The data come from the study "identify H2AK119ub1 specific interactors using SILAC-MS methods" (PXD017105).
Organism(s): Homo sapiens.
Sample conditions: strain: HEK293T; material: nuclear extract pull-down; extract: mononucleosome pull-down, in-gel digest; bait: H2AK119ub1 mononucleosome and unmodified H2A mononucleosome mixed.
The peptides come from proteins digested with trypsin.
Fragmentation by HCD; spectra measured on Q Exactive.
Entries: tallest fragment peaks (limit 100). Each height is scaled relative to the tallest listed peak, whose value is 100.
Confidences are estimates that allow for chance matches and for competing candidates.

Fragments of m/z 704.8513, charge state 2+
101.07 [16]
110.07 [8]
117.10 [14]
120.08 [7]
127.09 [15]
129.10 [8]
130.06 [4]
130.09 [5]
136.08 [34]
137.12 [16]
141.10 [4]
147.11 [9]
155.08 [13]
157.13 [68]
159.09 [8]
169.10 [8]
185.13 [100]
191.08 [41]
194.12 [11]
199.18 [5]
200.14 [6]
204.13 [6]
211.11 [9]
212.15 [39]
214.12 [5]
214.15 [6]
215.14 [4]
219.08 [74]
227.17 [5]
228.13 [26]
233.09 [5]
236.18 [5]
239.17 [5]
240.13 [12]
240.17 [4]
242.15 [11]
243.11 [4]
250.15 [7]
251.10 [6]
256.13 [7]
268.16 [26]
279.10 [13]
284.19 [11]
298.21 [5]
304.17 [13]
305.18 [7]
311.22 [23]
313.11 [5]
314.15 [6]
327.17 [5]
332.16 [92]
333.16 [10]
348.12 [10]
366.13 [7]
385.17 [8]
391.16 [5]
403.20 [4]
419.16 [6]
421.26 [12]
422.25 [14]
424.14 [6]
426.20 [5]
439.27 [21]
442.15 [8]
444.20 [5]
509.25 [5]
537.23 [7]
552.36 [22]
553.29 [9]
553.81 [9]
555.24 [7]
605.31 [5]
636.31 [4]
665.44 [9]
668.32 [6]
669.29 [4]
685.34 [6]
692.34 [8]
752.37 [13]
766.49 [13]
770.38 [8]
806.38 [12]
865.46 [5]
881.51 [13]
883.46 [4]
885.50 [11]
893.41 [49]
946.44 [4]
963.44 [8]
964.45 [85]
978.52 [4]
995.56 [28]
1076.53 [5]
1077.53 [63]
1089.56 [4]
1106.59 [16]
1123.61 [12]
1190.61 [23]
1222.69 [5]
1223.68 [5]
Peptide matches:
1. M[Oxidation]ALLASNSC[Carbamidomethyl]FIR[Label:13C(6)15N(4)] - 99%
Theoretical neutral mass: 1407.6878 Da; Explained intensity: 44%; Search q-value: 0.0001; Protein's organism: Homo sapiens; Measured neutral mass: 1407.688 Da
Fragment matches:
  185.13 y1
  332.16 b3
  964.45 y8
  219.08 b2
  1077.53 y9
  893.41 y7
  191.08 a2
  268.16 b3-CH4SO
  1190.61 y10
  304.17 a3
  155.08 b2-CH4SO
  806.38 y6
  692.34 y5
  120.08 immonium F
  314.15 b3-H2O
  227.17 int. LL
  605.31 y4
  199.18 int. LL-CO
  298.21 y2
  946.44 y8-H2O